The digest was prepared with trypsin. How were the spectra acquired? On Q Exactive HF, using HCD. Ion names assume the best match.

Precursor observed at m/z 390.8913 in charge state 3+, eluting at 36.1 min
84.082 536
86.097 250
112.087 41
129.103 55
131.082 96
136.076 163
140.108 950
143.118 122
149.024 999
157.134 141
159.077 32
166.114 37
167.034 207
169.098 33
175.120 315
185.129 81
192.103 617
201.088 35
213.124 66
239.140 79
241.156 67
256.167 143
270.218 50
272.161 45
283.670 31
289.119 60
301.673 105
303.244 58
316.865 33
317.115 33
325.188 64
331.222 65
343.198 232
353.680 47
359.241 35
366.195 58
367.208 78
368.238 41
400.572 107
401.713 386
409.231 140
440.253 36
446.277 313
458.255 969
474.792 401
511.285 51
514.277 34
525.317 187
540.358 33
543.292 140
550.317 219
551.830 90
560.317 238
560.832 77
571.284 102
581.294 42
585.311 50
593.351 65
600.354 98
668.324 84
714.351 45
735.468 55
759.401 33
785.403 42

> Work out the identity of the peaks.
86.10 [imm L/I], 112.09 [imm R-NH3], 166.11 [y_2 2+], 175.12 [y_1], 185.13 [b_3 2+], 239.14 [b_2-NH3], 256.17 [b_2], 301.67 [y_5 2+], 331.22 [y_2], 366.20 [y_6 2+], 401.71 [y_7 2+], 458.26 [y_8 2+], 514.28 [y_4-NH3], 550.32 [y_9 2+], 585.31 [y_5-NH3], 714.35 [y_6-NH3]

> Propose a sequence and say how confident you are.
#1 AK[+56.0262]LAEAAERR (probable, 90%)